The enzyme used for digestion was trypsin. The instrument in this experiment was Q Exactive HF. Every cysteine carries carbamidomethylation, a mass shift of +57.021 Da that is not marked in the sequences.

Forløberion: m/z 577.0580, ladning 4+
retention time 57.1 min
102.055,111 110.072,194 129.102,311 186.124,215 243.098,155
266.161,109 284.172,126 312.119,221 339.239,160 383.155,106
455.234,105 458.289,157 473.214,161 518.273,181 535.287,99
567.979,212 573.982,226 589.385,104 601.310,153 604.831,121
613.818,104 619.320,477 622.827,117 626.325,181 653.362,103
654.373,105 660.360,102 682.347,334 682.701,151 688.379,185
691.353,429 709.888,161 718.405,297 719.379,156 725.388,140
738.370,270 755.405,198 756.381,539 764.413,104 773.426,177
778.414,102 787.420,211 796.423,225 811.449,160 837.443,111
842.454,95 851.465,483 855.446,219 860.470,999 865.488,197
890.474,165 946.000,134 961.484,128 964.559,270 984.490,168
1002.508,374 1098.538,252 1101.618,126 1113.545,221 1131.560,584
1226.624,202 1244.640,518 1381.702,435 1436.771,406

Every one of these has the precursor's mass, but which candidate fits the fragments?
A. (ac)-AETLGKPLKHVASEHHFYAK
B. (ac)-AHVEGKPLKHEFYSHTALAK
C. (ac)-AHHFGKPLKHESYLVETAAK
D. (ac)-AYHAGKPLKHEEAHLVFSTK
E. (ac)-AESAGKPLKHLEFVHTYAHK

E, (ac)-AESAGKPLKHLEFVHTYAHK.

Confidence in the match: 0.99
Explained peaks:
  102.055 Imm-E
  110.072 Imm-H
  129.102 y1-H2O
  186.124 internal GK
  243.098 b2
  266.161 y2-H2O
  284.172 y2
  312.119 b3-H2O
  339.239 internal KPL
  383.155 b4-H2O
  473.214 internal HTYA
  518.273 y4
  573.982 y14³⁺
  589.385 internal PLKHL
  601.310 y5-H2O
  613.818 y10-H2O²⁺
  619.320 y5
  622.827 y10²⁺
  682.347 y11-H2O²⁺
  688.379 y18³⁺
  691.353 y11²⁺
  738.370 y6-H2O
  755.405 y12²⁺
  756.381 y6
  778.414 b8-H2O
  796.423 b8
  837.443 y7-H2O
  851.465 y14-H2O²⁺
  855.446 y7
  860.470 y14²⁺
  1002.508 y8
  1113.545 y9-H2O
  1131.560 y9
  1226.624 y10-H2O
  1244.640 y10
  1381.702 y11